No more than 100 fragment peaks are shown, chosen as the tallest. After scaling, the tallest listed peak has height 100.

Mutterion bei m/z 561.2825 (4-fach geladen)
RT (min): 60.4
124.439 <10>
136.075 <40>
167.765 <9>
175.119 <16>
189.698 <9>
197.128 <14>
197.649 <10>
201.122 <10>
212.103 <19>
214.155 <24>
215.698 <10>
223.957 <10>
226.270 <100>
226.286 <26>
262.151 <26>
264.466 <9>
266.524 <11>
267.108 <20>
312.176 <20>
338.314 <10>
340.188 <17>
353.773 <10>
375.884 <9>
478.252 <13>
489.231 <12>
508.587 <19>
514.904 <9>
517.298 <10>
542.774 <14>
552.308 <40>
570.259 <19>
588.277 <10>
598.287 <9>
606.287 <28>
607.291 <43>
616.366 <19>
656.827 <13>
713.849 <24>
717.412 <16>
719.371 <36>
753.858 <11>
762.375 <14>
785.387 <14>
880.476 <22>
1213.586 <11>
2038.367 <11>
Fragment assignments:
175.119 → y_1
201.122 → internal LS
212.103 → internal PN
267.108 → b_2
312.176 → y_2
340.188 → internal PEL
478.252 → y_8++
508.587 → y_13+++
542.774 → y_9++
570.259 → y_4
588.277 → b_5-H2O
598.287 → y_10-H2O++
606.287 → b_5
607.291 → y_10++
656.827 → y_11++
713.849 → y_12++
719.371 → b_6
753.858 → y_13-NH3++
762.375 → y_13++
785.387 → y_6
1213.586 → y_10
First choice: EHPELLPNVEEGLSKEEHR 99%
Molecular formula: C96H152N28O34
Monoisotopic mass: 2241.1026 Da
Precursor mass error: -0.7 ppm
Share of listed intensity explained: 44%
Protein match: Acyl-coenzyme A oxidase (CHLRE_05g232002v5, A0A2K3DRX6)
Organism: Chlamydomonas reinhardtii
Observed mass: 2241.101 Da

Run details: Species listed for the study: Synechocystis sp. PCC 6803 and Chlamydomonas reinhardtii. Experimental condition: extract: co-immunoprecipitation eluate, in-gel trypsin digest. Digestion of the proteins employed trypsin. Peptides were fragmented with HCD.